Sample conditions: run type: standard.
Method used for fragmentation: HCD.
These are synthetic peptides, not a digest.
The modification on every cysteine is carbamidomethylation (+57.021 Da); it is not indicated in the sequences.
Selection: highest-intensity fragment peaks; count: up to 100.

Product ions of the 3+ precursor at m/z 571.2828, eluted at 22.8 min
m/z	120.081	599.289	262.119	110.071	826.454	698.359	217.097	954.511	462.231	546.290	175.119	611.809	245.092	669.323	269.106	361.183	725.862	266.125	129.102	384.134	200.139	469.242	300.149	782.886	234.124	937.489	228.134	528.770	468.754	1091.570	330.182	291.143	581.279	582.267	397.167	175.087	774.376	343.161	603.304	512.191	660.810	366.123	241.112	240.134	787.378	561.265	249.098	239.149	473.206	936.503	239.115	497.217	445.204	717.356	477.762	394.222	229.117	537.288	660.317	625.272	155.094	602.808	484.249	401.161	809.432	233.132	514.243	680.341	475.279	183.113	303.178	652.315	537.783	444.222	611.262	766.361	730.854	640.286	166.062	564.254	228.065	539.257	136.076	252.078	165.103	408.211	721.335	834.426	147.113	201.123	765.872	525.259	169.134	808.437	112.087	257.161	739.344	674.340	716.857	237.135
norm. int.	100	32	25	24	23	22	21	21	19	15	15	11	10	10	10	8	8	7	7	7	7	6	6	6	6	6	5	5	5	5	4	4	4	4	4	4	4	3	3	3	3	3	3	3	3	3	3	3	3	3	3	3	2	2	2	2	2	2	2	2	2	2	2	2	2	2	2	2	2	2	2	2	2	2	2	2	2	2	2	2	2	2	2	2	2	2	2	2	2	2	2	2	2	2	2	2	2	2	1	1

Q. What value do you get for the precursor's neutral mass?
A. 1710.827 Da, found by subtracting 1.00728 from the m/z and multiplying the difference by 3.

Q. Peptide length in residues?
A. 14 amino acid residues.

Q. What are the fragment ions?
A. {"175.119": "y1", "361.183": "y3", "462.231": "y4", "599.289": "y5", "300.149": "y5++", "698.359": "y6", "826.454": "y7", "954.511": "y8", "477.762": "y8++", "1091.570": "y9", "546.290": "y9++", "611.809": "y10++", "669.323": "y11++", "725.862": "y12++", "484.249": "y12+++", "782.886": "y13++", "262.119": "b2", "444.222": "y4-H2O", "445.204": "y4-NH3", "581.279": "y5-H2O", "582.267": "y5-NH3", "291.143": "y5-H2O++", "680.341": "y6-H2O", "808.437": "y7-H2O", "809.432": "y7-NH3", "936.503": "y8-H2O", "937.489": "y8-NH3", "468.754": "y8-H2O++", "469.242": "y8-NH3++", "537.288": "y9-H2O++", "602.808": "y10-H2O++", "660.317": "y11-H2O++", "660.810": "y11-NH3++", "716.857": "y12-H2O++", "717.356": "y12-NH3++", "774.376": "y13-NH3++", "245.092": "b2-NH3", "473.206": "b4-NH3", "234.124": "a2", "200.139": "internal NL-CO", "201.123": "internal LD-CO", "228.134": "internal NL", "229.117": "internal LD", "237.135": "internal VH", "239.115": "internal HT", "241.112": "internal MH-CO", "257.161": "internal QK", "266.125": "internal HQ", "269.106": "internal MH", "343.161": "internal NLD", "384.134": "internal DMH", "394.222": "internal HQK", "397.167": "internal MHQ", "497.217": "internal LDMH", "512.191": "internal DMHQ", "525.259": "internal MHQK", "110.071": "immonium H", "112.087": "immonium R-NH3", "120.081": "immonium F"}

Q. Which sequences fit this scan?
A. {"FNLDMHQKVHTGER": "almost certain, 99%"}